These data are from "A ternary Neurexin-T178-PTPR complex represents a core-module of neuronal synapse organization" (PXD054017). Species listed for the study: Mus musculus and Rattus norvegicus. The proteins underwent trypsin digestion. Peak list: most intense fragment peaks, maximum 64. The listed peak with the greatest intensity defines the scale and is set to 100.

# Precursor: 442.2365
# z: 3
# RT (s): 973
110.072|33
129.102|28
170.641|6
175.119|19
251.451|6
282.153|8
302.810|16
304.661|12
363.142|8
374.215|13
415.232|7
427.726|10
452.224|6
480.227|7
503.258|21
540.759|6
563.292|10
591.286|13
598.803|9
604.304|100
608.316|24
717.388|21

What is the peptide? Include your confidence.
KVENHITEAQR, very high, 99%

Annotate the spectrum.
110.072 imm(H) | 175.119 y1+ | 304.661 b5++ | 374.215 y3+ | 427.726 y7++ | 503.258 y4+ | 540.759 y9-NH3++ | 591.286 b5-NH3+ | 598.803 y10++ | 604.304 y5+ | 608.316 b5+ | 717.388 y6+

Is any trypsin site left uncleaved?
The peptide has 1, after K1.